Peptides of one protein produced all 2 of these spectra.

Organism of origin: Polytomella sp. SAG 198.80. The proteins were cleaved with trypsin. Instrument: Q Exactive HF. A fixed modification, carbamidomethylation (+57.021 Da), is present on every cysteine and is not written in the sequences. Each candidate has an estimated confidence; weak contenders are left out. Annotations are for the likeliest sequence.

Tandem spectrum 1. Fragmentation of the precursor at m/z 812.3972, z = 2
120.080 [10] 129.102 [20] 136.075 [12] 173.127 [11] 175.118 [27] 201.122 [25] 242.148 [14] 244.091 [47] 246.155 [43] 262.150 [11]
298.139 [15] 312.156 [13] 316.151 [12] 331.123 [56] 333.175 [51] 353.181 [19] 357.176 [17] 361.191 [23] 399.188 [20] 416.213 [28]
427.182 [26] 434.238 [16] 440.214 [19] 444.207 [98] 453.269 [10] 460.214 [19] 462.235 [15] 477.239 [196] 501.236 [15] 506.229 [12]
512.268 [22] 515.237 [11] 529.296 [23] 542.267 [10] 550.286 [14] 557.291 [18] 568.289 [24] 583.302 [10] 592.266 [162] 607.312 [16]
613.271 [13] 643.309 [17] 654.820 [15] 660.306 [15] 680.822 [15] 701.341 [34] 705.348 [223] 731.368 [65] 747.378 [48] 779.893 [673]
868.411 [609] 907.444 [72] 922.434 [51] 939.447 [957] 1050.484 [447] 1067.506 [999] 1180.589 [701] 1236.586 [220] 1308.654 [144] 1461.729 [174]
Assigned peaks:
136.08: imm Y
173.13: a2
175.12: y1
201.12: b2
242.15: internal QL
244.09: internal DQ
262.15: y2
298.14: b3-H2O
316.15: b3
331.12: internal SDQ
357.18: internal DQL
416.21: a4
427.18: b4-NH3
444.21: b4
460.21: y4-NH3
477.24: y4
529.30: a5
557.29: b5
592.27: y5
705.35: y6
868.41: y7
939.45: y8
1050.48: y9-NH3
1067.51: y9
1180.59: y10
1308.65: y11
Rank 1: LSDQLQAYIDNTSR (0.99)

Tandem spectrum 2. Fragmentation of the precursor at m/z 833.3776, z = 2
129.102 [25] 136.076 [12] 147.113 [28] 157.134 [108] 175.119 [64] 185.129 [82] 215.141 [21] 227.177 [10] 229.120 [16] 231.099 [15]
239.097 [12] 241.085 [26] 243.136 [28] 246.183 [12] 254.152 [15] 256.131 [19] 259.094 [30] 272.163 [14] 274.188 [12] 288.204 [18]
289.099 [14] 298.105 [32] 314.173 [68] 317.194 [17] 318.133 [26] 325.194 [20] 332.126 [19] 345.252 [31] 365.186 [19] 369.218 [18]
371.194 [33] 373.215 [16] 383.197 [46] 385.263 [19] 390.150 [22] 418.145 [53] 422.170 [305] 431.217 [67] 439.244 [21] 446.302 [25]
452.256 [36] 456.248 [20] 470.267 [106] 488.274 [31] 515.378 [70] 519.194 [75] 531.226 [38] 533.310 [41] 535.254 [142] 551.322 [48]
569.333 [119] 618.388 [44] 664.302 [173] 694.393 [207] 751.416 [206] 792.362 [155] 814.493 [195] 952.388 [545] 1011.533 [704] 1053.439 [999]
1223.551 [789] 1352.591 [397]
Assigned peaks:
129.10: y1-H2O
147.11: y1
157.13: a2
185.13: b2
215.14: internal LT
231.10: internal EE-CO
241.09: internal EE-H2O
243.14: internal LE
254.15: internal GLT-H2O
259.09: internal EE
272.16: internal GLT
289.10: internal CQ
314.17: b3
371.19: internal QEI
422.17: y3
531.23: internal CQEI
535.25: y4
664.30: y5
792.36: y6
952.39: y7
1053.44: y8
1223.55: y10
1352.59: y11
Rank 1: ALEEGLTCQEICDK (0.99)

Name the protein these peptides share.
methionine--tRNA ligase (PPAR00522_LOCUS8870, A0A7S0UYL9, Polytomella parva).

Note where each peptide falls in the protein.
ALEEGLTCQEICDK (104-117), LSDQLQAYIDNTSR (239-252).

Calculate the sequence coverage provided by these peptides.
5%, that is 28 of 530 residues.